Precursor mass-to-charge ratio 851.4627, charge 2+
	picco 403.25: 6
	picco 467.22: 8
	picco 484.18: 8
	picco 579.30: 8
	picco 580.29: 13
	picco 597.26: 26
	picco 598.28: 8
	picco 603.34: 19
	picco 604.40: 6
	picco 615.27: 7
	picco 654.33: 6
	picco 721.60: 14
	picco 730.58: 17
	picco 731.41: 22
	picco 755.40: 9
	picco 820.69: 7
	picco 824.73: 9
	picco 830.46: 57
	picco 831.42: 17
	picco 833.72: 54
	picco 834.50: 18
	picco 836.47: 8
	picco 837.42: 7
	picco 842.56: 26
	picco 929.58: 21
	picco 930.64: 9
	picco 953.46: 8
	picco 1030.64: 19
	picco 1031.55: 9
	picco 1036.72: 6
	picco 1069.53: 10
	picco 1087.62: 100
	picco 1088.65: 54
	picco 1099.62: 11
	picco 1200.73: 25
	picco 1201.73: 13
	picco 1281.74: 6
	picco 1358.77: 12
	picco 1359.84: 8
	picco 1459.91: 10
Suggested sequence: NGATGTIGTVVQSLVER, 99%
Mods: none; Elemental formula: C71H124N22O26; Calculated monoisotopic mass: 1700.9057 Da; Precursor mass error: +3.0 ppm; Matched intensity: 79%; Observed mass: 1700.911 Da; Order not shown by the fragments: N1-A3, G5-T6, S13-L14, V15-R17
Interpreted peaks: y10 (1087.62), y7 (830.46), y10 iso1 (1088.65), prec-H2O^2 (842.56), b7-H2O (597.26), y11 (1200.73), y6 (731.41), y8 (929.58), y5 (603.34), y9 (1030.64), y14^2 (730.58), y7 iso1 (831.42), y14-H2O^2 (721.60), y11 iso1 (1201.73), y13 (1358.77), b12 (1099.62), y10-H2O (1069.53), y14 (1459.91), y8 iso1 (930.64), b9-H2O (755.40), y9 iso1 (1031.55), y13 iso1 (1359.84), b6-H2O (484.18), b11-H2O (953.46), b7 (615.27), b8-H2O (654.33), y3 (403.25), b14-H2O (1281.74), y5 iso1 (604.40)

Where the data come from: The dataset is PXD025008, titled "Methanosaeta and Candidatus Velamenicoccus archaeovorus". The sample: run type: fraction series; organism: Methanosaeta and Candidatus Velamenicoccus archaeovorus (enrichment culture); material: cells; medium: methanogenic medium with limonene as carbon source; fraction: gel slice 10. The proteins had been digested by trypsin. Mass spectrometer: LTQ Orbitrap Velos. Fragmentation method: CID. The fragment scans are low resolution (about ±0.5 m/z).